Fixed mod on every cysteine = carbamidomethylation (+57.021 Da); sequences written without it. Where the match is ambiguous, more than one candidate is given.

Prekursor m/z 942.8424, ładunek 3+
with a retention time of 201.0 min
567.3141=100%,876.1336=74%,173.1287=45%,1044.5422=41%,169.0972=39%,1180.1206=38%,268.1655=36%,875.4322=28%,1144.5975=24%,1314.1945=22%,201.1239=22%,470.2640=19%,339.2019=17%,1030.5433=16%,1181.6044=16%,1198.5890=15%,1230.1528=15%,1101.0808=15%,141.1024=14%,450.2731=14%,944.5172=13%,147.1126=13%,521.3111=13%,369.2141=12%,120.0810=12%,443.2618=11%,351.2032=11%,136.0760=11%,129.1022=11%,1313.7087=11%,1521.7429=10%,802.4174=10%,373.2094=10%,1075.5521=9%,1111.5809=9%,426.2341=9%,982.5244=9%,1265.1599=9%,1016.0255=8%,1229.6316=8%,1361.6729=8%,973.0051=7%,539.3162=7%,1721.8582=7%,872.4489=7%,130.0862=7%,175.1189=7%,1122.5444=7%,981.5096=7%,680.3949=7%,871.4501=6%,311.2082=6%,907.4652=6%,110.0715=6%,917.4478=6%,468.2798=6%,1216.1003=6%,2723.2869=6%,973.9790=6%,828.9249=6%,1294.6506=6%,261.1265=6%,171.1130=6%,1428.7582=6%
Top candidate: SLPAVASLGSSLSHSQSLSSHLLPPPEK - 99%
Modified residues: none | Precursor error: +4.6 ppm | Cleavages seen: 15 of 27 | Protein: StAR-related lipid transfer protein 3 (STARD3, Q14849) | Residues: 15-42 | Organism: Homo sapiens | Stretches of unproven order: S1-L2, S10-L12, H14-L22, P26-E27
Ions assigned: 567.31 (y5), 876.13 (y26³⁺), 173.13 (a2), 1044.54 (y20²⁺), 169.10 (PA internal), 1180.12 (y23²⁺), 268.17 (PAV internal), 1144.60 (y22²⁺), 201.12 (b2), 470.26 (y4), 339.20 (PAVA internal), 1101.08 (y21²⁺), 141.10 (PA-CO internal), 450.27 (b5-H2O), 147.11 (y1), 521.31 (b6-H2O), 369.21 (b4), 351.20 (b4-H2O), 129.10 (y1-H2O), 1313.71 (y26²⁺), 373.21 (y3), 426.23 (PAVAS internal), 1265.16 (y25²⁺), 1016.03 (y19²⁺), 1229.63 (y24²⁺), 539.32 (b6), 872.45 (y16²⁺), 130.09 (y1-NH3), 680.39 (y6), 110.07 (imm(H)), 468.28 (b5), 828.92 (y15²⁺), 171.11 (AV internal)

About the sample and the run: The sample comes from Homo sapiens. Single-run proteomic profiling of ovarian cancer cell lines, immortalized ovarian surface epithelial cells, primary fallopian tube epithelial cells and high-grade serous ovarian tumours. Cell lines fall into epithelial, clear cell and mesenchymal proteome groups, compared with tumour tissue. Recorded for this sample: material: cell line; strain: SKOV3IP1. The protein sample was treated with trypsin for digestion. Fragmentation was carried out by HCD.